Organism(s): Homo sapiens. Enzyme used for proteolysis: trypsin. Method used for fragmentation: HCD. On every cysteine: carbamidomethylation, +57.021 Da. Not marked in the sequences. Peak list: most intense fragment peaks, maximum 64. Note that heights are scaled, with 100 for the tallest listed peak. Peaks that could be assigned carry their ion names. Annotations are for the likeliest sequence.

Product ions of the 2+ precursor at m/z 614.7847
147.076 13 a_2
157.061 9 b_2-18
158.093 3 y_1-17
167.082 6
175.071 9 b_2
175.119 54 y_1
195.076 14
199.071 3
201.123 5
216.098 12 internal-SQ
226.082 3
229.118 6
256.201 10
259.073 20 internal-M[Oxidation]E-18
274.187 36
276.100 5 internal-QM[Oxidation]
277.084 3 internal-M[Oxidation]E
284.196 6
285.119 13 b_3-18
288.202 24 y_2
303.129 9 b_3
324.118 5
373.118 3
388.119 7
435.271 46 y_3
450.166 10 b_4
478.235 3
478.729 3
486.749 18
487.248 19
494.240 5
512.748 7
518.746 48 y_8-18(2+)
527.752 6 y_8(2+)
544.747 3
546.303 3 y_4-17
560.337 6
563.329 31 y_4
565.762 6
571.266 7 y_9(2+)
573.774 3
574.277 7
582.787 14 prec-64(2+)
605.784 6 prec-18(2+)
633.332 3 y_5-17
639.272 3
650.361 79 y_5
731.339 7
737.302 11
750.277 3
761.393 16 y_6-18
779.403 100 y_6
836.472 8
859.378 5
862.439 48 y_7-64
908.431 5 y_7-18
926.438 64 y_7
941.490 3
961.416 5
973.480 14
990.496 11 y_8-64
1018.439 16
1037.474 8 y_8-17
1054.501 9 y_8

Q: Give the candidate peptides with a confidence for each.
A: SSQM[Oxidation]ESQFLR (prob. 99%)

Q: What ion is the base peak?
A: The signal at m/z 779.403 is annotated y_6: the last 6 residues (ESQFLR), charge 1+.